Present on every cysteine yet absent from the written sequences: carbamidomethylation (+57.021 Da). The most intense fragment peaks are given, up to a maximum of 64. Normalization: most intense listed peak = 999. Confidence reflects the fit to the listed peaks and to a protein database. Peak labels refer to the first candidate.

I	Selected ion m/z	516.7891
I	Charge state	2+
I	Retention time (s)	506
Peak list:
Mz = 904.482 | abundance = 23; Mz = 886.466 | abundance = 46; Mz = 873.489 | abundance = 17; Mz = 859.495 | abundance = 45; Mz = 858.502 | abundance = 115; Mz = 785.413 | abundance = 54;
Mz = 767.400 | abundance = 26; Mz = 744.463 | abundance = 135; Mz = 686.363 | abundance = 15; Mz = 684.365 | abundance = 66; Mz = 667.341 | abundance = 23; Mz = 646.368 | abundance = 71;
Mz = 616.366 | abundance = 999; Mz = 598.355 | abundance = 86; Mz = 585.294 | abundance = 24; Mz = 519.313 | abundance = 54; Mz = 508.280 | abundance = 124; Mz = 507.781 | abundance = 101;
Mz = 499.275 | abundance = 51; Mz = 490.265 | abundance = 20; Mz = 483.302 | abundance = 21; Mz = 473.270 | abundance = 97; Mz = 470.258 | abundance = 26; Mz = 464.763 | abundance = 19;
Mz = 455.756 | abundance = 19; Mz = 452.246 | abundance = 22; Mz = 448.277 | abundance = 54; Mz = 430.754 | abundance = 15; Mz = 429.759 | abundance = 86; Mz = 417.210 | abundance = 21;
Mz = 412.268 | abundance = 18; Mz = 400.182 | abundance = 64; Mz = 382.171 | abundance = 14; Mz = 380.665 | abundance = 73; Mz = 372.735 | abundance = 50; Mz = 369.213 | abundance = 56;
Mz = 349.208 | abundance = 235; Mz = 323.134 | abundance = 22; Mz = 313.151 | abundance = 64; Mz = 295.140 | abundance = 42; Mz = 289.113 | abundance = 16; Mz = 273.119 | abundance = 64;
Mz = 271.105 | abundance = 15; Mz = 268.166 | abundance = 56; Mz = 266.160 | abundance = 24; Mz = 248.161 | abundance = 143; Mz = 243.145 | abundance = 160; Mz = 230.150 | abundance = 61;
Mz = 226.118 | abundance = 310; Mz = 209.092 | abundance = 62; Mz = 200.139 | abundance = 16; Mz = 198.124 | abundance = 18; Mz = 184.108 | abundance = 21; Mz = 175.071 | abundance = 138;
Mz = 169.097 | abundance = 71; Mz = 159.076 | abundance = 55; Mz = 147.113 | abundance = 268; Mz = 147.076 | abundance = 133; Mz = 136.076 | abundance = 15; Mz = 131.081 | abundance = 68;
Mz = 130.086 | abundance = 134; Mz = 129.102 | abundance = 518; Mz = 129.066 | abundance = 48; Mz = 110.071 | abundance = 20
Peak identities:
147.113 y1
248.161 y2
349.208 y3
448.277 y4
519.313 y5
616.366 y6
744.463 y7
372.735 y7(2+)
858.502 y8
429.759 y8(2+)
473.270 y9(2+)
175.071 b2
289.113 b3
417.210 b4
585.294 b6
684.365 b7
785.413 b8
886.466 b9
129.102 y1-18
130.086 y1-17
230.150 y2-18
598.355 y6-18
464.763 y9-17(2+)
271.105 b3-18
400.182 b4-17
667.341 b7-17
767.400 b8-18
147.076 a2
507.781 prec-18(2+)
508.280 prec-17(2+)
169.097 internal-PA
243.145 internal-NK
268.166 internal-PAV
369.213 internal-PAVT
470.258 internal-PAVTT
Candidates, best first:
  SSNKPAVTTK (prob. 99%)
PTMs: none | Calculated monoisotopic mass: 1031.5611 Da | Precursor error: +2.4 ppm | Backbone bonds with an ion: 9 of 9 | Protein: Nucleolar and coiled-body phosphoprotein 1 (NOLC1, Q14978)

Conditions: The material is from Homo sapiens. Conditions of this sample: strain: SUP-B15; material: cells; extract: HLA class I bound peptides (immunoprecipitation); method: Q Exactive. Ion dissociation was performed by HCD.